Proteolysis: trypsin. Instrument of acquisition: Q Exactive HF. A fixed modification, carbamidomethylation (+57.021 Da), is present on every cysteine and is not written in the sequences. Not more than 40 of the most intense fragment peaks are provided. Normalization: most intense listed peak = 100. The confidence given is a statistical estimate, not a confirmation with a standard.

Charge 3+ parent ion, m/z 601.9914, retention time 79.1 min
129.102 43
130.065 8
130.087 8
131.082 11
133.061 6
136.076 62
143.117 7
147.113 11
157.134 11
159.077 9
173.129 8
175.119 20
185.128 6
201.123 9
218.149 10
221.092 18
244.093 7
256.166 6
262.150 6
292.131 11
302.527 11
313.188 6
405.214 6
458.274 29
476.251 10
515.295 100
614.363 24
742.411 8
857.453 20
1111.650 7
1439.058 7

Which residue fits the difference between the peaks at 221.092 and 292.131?
The gap amounts to 71.039; the matching residue is alanine (A) at residue mass 71.037.

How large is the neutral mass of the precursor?
In daltons, 1802.952, from (m/z − 1.00728) × 3.

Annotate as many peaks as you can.
y5 = 515.295, Y immonium = 136.076, y4 = 458.274, y6 = 614.363, y8 = 857.453, y1 = 175.119, b2 = 221.092, b3 = 292.131, int. AI-28 = 157.134, int. AS-28 = 131.082, b5 = 476.251, int. SL = 201.123, int. AS = 159.077, int. SL-28 = 173.129, y7 = 742.411, int. DQ = 244.093, int. AIA = 256.166, int. AI = 185.128, int. GAIA = 313.188, y2 = 262.150, b4 = 405.214

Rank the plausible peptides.
YGAIALASSLDQVGPVSR 99%

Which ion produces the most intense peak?
The ion y5 accounts for m/z 515.295: the last 5 residues (GPVSR), charge 1+.

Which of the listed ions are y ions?
y1, y2, y4, y5, y6, y7 and y8.

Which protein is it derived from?
Glutamyl-tRNA(Gln) amidotransferase subunit A (gatA, A0AAD3X4W2, Microbacterium maritypicum), residues 201 to 218.

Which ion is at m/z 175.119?
It is y1 at m/z 175.119: the last residue (R), charge 1+.